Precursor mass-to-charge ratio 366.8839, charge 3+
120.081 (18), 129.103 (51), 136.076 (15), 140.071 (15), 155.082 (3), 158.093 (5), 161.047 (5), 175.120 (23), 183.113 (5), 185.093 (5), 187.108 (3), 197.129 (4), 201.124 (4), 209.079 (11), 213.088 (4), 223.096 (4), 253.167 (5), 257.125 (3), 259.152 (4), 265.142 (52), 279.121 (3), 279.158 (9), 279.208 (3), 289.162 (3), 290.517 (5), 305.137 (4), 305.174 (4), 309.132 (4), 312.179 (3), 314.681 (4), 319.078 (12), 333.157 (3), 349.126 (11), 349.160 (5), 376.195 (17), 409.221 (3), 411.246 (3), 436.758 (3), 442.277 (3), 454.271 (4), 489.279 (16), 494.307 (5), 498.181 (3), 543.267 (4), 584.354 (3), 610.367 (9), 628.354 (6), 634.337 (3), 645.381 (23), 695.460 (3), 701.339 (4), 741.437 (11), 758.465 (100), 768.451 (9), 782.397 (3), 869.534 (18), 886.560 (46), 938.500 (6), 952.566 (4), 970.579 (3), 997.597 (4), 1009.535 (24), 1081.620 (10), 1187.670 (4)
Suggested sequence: [Gln->pyro-Glu]-QTKLRLSNR, 0.60; else [Gln->pyro-Glu]-QTKLRISNR, 0.40
The sequence fits with Ile and with Leu.
Annotation for the first candidate:
ion	m/z
y1-NH3+	158.093
y1+	175.120
internal-LS-H2O	183.113
a2+	185.093
internal-LS	201.124
b2+	213.088
y2+	289.162
y5-NH3++	314.681
y3+	376.195
b4+	454.271
y4+	489.279
y8++	494.307
b5+	610.367
y5-NH3+	628.354
y5+	645.381
y6-NH3+	741.437
y6+	758.465
y7-NH3+	869.534
y7+	886.560
y8-NH3+	970.579

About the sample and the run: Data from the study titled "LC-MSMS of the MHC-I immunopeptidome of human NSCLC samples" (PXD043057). Sample species: Homo sapiens. No protease step here; the peptides were measured undigested. Acquired on orbitrap.